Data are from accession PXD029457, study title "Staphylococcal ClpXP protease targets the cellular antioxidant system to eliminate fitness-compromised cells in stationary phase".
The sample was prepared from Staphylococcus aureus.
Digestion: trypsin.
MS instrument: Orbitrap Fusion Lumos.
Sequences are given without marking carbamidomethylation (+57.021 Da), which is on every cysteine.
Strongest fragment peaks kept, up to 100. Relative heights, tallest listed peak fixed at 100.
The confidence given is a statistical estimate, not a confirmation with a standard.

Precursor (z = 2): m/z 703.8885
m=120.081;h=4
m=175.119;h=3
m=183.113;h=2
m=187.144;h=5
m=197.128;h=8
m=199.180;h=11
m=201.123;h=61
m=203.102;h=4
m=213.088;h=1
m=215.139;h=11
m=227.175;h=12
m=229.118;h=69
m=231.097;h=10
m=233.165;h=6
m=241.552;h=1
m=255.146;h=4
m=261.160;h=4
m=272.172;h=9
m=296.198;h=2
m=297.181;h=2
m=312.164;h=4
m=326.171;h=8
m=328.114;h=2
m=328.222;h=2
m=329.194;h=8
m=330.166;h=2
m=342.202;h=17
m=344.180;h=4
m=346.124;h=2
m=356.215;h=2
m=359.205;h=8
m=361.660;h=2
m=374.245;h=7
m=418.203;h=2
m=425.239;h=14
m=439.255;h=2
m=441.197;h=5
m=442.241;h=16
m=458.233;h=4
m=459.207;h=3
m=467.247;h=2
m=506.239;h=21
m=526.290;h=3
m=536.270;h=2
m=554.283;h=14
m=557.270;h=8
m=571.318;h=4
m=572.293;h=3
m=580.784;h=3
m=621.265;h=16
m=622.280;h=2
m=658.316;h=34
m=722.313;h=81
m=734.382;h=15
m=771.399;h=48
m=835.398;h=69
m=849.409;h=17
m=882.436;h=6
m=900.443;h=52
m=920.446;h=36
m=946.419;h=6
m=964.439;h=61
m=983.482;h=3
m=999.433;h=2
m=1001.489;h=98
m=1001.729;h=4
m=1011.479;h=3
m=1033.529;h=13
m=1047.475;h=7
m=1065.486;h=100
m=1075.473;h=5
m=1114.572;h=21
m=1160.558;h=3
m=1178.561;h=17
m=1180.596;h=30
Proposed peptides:
  LIFIADYIEPGR (0.95)
  LIFIADYIEGPR (0.05)
Chemical formula: C67H103N15O18
Monoisotopic mass: 1405.7606 Da
Error: +1.3 ppm
Share of listed intensity explained: 15%
Bonds covered: 9 of 11
Order not fixed by the main ion series: P10-G11
Fragment annotation (top candidate): 120.081 is immonium F | 175.119 is y1 | 199.180 is a2 | 227.175 is b2 | 312.164 is y3-NH3 | 329.194 is y3 | 374.245 is b3 | 458.233 is y4 | 571.318 is y5 | 734.382 is y6 | 849.409 is y7 | 920.446 is y8 | 1033.529 is y9 | 1180.596 is y10